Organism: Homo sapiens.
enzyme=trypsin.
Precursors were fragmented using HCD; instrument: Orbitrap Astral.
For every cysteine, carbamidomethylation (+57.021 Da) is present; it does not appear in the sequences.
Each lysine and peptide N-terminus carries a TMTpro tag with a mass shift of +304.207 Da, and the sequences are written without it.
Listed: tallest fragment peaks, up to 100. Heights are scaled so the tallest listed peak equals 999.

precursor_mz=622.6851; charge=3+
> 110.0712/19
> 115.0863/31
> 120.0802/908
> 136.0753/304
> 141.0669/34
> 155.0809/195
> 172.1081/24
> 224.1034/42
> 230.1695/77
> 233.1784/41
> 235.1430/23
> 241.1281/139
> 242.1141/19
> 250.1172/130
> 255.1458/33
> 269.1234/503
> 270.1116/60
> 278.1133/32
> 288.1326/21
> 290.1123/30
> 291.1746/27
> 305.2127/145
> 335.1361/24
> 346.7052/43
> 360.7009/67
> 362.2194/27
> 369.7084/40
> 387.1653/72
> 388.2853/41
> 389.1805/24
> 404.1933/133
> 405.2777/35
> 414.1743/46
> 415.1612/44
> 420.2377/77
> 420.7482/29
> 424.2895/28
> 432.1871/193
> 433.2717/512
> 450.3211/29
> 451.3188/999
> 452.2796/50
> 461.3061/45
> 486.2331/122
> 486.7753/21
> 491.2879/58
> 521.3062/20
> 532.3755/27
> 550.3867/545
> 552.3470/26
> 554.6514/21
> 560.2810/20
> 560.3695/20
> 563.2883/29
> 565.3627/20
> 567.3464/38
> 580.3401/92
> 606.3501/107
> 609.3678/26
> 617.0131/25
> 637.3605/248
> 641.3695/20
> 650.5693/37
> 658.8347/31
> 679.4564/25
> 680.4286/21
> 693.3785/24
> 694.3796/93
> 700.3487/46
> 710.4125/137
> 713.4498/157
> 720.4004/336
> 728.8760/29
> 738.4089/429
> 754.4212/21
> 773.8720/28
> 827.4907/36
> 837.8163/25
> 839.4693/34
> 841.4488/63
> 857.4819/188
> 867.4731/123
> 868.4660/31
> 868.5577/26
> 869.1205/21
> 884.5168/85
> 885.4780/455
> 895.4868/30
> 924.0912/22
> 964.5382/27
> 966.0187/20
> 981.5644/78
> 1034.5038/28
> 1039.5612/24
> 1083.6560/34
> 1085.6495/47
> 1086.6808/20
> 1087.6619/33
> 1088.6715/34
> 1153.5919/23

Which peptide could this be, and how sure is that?
QFGTFPGNYVK (very strong, 99%)

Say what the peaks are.
120.0802 (imm F) | 136.0753 (imm Y) | 155.0809 (int. PG) | 250.1172 (int. NY-CO) | 269.1234 (int. PGN) | 278.1133 (int. NY) | 305.2127 (tag ion) | 335.1361 (int. GNY) | 405.2777 (a1) | 432.1871 (int. PGNY) | 433.2717 (b1) | 451.3188 (y1) | 491.2879 (y6(2+)) | 532.3755 (y2-H2O) | 550.3867 (y2) | 552.3470 (a2) | 580.3401 (b2) | 609.3678 (a3) | 617.0131 (precursor-NH3(3+)) | 637.3605 (b3) | 710.4125 (a4) | 713.4498 (y3) | 720.4004 (b4-H2O) | 738.4089 (b4) | 827.4907 (y4) | 857.4819 (a5) | 867.4731 (b5-H2O) | 884.5168 (y5) | 885.4780 (b5) | 981.5644 (y6) | 1153.5919 (b8)

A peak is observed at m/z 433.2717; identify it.
m/z 433.2717, ion b1, the first residue (Q), charge 1+.

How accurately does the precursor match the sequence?
Calculation gives m/z 622.6850, hence an error of +0.1 ppm.

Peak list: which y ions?
y1, y2, y3, y4, y5 and y6.